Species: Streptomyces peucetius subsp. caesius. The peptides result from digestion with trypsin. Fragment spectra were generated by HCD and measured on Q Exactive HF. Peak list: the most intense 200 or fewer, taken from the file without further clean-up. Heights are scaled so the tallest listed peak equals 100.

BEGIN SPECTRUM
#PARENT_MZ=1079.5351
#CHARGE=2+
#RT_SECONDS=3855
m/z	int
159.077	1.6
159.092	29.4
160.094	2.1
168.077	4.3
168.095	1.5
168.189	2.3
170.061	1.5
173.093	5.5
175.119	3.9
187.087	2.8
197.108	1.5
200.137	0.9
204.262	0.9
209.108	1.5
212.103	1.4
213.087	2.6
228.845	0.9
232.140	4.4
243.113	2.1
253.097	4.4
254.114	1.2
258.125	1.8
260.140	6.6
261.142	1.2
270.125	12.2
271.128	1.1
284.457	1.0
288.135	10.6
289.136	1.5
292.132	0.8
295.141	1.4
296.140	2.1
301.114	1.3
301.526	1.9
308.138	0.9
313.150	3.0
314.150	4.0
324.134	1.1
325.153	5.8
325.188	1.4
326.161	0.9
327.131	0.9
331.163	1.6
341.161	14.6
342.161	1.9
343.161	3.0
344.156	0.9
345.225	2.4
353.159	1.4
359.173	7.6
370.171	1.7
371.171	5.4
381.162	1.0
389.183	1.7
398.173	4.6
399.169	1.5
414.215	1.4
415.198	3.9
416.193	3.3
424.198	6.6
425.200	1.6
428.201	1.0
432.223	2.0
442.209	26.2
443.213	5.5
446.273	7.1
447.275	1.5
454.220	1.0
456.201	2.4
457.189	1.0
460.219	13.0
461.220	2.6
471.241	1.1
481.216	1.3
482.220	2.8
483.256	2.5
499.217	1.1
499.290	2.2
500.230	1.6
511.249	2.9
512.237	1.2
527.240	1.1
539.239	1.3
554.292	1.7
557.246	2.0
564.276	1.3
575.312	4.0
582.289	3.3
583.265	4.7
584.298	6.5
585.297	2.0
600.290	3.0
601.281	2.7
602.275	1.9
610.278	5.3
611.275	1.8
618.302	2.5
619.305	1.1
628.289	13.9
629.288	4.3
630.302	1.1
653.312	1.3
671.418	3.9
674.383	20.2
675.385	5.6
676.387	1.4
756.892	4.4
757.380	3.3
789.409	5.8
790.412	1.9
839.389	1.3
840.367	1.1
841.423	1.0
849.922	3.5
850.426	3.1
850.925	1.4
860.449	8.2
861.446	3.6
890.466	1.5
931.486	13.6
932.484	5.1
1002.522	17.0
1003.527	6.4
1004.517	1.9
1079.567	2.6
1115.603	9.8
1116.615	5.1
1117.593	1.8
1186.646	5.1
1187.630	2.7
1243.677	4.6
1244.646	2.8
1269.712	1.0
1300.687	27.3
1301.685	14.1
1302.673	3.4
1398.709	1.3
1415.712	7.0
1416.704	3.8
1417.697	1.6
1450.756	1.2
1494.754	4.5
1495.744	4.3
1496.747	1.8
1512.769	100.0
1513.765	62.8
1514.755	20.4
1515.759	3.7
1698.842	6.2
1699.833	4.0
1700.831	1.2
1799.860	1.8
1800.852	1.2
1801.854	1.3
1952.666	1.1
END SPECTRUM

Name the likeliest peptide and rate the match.
ATWTWPDGGALAAADVETLGR (almost certain)

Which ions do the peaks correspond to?
159.092 imm(W), 160.094 imm(W) isotope, 173.093 b2, 175.119 y1, 213.087 int. PD, 232.140 y2, 260.140 int. TW-CO, 261.142 int. TW-CO isotope, 270.125 int. TW-H2O, 271.128 int. TW-H2O isotope, 288.135 int. TW, 289.136 int. TW isotope, 301.114 int. DGGA, 327.131 int. PDGG, 341.161 b3-H2O, 345.225 y3, 359.173 b3, 371.171 int. TWT-H2O, 389.183 int. TWT, 399.169 int. WPD, 432.223 a4, 442.209 b4-H2O, 443.213 b4-H2O isotope, 446.273 y4, 447.275 y4 isotope, 460.219 b4, 461.220 b4 isotope, 511.249 int. PDGGAL, 575.312 y5, 628.289 b5-H2O, 629.288 b5-H2O isotope, 674.383 y6, 675.385 y6 isotope, 676.387 y6 2nd isotope, 756.892 y16^2+, 789.409 y7, 790.412 y7 isotope, 840.367 b7-H2O, 841.423 y17-NH3^2+, 849.922 y17^2+, 850.426 y17^2+ isotope, 850.925 y17^2+ 2nd isotope, 860.449 y8, 861.446 y8 isotope, 931.486 y9, 932.484 y9 isotope, 1002.522 y10, 1003.527 y10 isotope, 1115.603 y11, 1116.615 y11 isotope, 1186.646 y12, 1243.677 y13, 1300.687 y14, 1301.685 y14 isotope, 1415.712 y15, 1416.704 y15 isotope, 1417.697 y15 2nd isotope, 1494.754 y16-H2O, 1495.744 y16-H2O isotope, 1496.747 y16-H2O 2nd isotope, 1512.769 y16, 1513.765 y16 isotope, 1698.842 y17, 1699.833 y17 isotope, 1700.831 y17 2nd isotope

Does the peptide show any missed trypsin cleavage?
None present.